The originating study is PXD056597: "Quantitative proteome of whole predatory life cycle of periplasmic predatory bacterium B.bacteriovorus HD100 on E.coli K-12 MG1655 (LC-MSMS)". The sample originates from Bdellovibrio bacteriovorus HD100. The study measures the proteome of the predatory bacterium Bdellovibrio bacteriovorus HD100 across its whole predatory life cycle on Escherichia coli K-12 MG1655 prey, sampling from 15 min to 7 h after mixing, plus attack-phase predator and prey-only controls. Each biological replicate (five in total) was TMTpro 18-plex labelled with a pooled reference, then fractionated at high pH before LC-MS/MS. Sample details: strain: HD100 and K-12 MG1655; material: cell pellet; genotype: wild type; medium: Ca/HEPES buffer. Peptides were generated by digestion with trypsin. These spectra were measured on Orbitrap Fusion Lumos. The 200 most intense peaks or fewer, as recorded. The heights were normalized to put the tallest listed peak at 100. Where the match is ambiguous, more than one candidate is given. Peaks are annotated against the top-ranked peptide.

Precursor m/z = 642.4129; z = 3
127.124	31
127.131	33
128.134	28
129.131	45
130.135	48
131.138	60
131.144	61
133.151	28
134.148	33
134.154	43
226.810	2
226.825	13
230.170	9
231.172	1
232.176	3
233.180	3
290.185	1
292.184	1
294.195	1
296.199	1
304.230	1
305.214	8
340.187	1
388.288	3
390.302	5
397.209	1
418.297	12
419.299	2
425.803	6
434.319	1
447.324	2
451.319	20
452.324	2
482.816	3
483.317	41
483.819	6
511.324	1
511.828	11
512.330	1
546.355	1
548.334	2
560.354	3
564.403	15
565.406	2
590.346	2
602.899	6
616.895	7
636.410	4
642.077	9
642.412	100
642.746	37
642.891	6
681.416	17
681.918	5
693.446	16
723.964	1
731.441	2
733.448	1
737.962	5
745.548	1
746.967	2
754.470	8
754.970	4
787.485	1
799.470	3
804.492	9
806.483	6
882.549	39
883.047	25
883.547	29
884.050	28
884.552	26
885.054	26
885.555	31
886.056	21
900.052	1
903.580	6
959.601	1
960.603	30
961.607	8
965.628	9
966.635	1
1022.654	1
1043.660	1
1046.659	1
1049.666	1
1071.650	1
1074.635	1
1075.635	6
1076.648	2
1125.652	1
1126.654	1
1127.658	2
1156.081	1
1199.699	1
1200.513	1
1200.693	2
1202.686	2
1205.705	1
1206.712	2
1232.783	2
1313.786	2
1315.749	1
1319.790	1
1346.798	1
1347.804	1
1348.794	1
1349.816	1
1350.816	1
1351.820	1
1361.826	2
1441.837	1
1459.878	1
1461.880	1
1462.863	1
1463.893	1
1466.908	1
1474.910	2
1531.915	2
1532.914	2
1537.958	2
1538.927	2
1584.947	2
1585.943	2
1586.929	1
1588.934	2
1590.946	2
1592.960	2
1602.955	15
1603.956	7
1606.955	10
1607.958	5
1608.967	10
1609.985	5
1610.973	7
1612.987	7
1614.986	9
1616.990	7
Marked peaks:
451.319 y1 +K[+304.2071]
564.403 y2 +L
693.446 y3 +E
903.580 y5 +PI
960.603 y6 +G
1075.635 y7 +D
754.470 y8(2+) +K[+304.2071]
418.297 b1 +[+304.2071]-I
425.803 b2(2+) +K[+304.2071]
965.628 b3 +D
483.317 b3(2+)
1022.654 b4 +G
511.828 b4(2+)
560.354 b5(2+) +P
1232.783 b6 +I
616.895 b6(2+)
1361.826 b7 +E
681.416 b7(2+)
1474.910 b8 +L
737.962 b8(2+)
390.302 a1
636.410 parent-18(3+)
642.412 parent(3+)
340.187 internal PIE
397.209 internal GPIE
548.334 internal K[+304.2071]D
305.214 whole tag
127.124 reporter
127.131 reporter
128.134 reporter
129.131 reporter
130.135 reporter
131.138 reporter
131.144 reporter
133.151 reporter
134.148 reporter
134.154 reporter
419.299 b1 M+1
452.324 y1 M+1
483.819 b3(2+) M+1
512.330 b4(2+) M+1
565.406 y2 M+1
642.746 parent(3+) M+1
681.918 b7(2+) M+1
754.970 y8(2+) M+1
961.607 y6 M+1
966.635 b3 M+1
Proposed sequence: [+304.2071]-IK[+304.2071]DGPIELK[+304.2071] (secure, 99%)
Calculated monoisotopic mass: 1924.2179 Da | Backbone bonds with an ion: 8 of 8 | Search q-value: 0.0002 | Measured neutral mass: 1924.217 Da